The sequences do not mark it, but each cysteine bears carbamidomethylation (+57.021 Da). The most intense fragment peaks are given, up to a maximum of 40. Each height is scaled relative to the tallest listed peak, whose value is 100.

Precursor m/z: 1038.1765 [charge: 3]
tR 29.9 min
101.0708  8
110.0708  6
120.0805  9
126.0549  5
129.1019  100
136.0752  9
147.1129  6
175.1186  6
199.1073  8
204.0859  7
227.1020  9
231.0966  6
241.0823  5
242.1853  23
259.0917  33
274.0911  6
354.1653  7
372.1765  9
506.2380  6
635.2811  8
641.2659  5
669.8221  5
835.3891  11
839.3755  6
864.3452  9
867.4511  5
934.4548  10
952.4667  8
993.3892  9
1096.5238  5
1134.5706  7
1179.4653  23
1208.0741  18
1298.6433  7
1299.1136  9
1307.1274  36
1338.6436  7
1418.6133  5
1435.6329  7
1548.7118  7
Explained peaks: 101.0708 Q immonium, 129.1019 y1-18, 147.1129 y1, 199.1073 internal-PT, 227.1020 internal-PE, 231.0966 a2, 241.0823 b2-18, 242.1853 internal-LK, 259.0917 b2, 354.1653 b3-18, 372.1765 b3, 506.2380 y4, 635.2811 y5, 669.8221 b12^2, 864.3452 y7, 952.4667 y15^2, 993.3892 y8, 1096.5238 b10, 1179.4653 y9, 1208.0741 y20^2, 1307.1274 y22^2, 1338.6436 b12, 1418.6133 y11-17, 1435.6329 y11, 1548.7118 y12
Matches:
#1 EELKPTPEGDLEILLQKWENDECAQK [99%]
Modified residues: only the fixed ones
Formula: C135H214N34O48S
Monoisotopic mass: 3111.5070 Da
Share of listed intensity explained: 78%
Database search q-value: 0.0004

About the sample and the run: The peptides come from proteins digested with trypsin. Recorded on Orbitrap Exploris 480.